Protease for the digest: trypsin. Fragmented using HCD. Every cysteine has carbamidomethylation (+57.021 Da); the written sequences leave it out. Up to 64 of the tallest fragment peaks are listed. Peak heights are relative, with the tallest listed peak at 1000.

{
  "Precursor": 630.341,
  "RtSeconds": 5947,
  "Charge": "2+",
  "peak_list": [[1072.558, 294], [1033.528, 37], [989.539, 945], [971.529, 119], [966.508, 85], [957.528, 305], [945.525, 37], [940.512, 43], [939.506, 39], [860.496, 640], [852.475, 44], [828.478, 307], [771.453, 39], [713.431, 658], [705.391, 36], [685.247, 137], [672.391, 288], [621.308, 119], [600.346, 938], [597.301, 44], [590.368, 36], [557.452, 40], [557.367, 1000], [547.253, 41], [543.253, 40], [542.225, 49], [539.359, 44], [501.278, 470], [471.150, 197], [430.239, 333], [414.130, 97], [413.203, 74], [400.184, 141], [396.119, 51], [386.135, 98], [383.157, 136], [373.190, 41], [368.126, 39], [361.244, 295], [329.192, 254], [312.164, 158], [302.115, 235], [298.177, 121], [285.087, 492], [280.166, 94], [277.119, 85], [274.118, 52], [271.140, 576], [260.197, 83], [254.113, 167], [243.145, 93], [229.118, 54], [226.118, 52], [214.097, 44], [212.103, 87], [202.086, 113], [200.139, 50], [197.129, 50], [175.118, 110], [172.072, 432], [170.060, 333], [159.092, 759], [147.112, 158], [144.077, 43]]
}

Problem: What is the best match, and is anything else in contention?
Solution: NGVEFIVATPGR
Match probability: 0.99

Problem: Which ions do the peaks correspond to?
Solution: 144.077 = a2, 172.072 = b2, 175.118 = y1, 229.118 = int(VE), 243.145 = a3, 254.113 = b3-NH3, 271.140 = b3, 277.119 = int(EF), 312.164 = y3-NH3, 329.192 = y3, 383.157 = b4-NH3, 400.184 = b4, 430.239 = y4, 501.278 = y5, 547.253 = b5, 600.346 = y6, 713.431 = y7, 860.496 = y8, 971.529 = y9-H2O, 989.539 = y9

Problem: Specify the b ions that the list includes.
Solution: b2, b3, b4 and b5.

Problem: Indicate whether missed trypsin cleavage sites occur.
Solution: No site was missed.

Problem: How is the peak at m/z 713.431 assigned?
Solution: The peak at m/z 713.431 belongs to y7, i.e. the last 7 residues (IVATPGR), charge 1+.